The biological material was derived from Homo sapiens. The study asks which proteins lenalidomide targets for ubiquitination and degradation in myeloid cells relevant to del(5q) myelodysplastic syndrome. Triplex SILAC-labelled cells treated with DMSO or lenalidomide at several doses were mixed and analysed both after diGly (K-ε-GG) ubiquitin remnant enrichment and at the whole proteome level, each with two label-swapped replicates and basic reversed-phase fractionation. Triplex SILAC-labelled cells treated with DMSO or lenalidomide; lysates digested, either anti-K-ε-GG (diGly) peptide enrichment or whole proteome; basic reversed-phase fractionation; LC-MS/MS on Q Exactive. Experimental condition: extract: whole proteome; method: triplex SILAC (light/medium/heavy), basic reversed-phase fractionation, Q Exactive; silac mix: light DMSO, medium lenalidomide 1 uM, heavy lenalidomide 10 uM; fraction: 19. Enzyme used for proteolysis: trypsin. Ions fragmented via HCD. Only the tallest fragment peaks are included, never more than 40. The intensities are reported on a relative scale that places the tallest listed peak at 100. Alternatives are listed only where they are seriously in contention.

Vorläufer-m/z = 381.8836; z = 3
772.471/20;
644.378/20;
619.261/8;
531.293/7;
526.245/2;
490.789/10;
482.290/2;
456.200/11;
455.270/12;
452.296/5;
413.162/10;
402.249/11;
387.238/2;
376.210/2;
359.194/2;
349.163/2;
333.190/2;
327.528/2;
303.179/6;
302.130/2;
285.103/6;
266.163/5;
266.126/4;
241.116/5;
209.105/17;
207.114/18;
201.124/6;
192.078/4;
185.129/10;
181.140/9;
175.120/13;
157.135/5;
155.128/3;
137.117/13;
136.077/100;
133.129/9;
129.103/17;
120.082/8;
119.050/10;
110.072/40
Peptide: YAHKLEVQR
Certainty: very high, 99%
Formula: C51H82N16O14 | Theoretical neutral mass: 1142.6196 Da | Error: +8.1 ppm | From protein: Protein furry homolog-like (FRYL, O94915) | Position in protein: 1241-1249 | Order not fixed by the main ion series: none
Ions assigned: 175.120 (y1) | 303.179 (y2) | 402.249 (y3) | 531.293 (y4) | 644.378 (y5) | 772.471 (y6) | 455.270 (y7^2) | 490.789 (y8^2) | 327.528 (y8^3) | 207.114 (a2) | 376.210 (parent-NH3^3) | 209.105 (int AH) | 266.163 (int HK) | 110.072 (H immonium) | 136.077 (Y immonium)